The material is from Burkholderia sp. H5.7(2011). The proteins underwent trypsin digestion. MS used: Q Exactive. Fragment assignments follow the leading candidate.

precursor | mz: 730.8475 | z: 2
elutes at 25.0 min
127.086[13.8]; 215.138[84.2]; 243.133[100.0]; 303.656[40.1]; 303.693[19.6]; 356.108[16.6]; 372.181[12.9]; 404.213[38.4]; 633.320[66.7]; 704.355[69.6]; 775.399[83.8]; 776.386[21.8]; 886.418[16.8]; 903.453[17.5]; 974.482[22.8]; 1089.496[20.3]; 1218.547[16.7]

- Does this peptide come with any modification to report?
  No, none to report.

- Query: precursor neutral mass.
  It is 1459.680 Da, since (m/z − 1.00728) × 2 gives that value.

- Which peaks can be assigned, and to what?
  404.21 y4 | 633.32 y7 +GTA | 704.36 y8 +A | 775.40 y9 +A | 903.45 y10 +Q | 974.48 y11 +A | 1089.50 y12 +D | 1218.55 y13 +E | 243.13 b2 +LE | 372.18 b3 +E | 886.42 y10-NH3 | 215.14 a2

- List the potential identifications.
  LEEDAQAAGTAAADK
Est. probability: 99%
Other candidates: none